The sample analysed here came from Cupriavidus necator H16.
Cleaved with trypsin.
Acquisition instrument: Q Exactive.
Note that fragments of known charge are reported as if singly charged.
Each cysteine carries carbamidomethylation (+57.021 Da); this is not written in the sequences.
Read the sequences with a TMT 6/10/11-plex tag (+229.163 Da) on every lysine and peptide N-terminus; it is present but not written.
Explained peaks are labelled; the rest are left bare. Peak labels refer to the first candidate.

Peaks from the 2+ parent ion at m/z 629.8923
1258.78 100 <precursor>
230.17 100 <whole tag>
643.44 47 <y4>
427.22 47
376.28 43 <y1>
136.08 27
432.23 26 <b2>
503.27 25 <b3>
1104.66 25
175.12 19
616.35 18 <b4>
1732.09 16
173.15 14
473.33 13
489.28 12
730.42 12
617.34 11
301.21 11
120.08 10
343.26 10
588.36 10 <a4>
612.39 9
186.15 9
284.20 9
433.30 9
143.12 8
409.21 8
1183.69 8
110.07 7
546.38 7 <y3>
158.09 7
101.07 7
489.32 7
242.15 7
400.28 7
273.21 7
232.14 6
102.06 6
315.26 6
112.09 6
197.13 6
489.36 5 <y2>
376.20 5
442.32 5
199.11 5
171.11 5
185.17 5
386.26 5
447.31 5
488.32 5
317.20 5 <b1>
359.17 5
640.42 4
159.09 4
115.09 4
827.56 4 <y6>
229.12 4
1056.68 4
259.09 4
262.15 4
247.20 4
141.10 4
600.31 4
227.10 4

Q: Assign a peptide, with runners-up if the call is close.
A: SDALPGLK (very high)

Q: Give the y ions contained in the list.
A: y1, y2, y3, y4 and y6.

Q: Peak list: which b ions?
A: b1, b2, b3 and b4.

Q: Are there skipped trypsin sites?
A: Missed sites: 0.

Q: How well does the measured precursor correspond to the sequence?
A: Computed m/z 629.8922, giving +0.2 ppm error.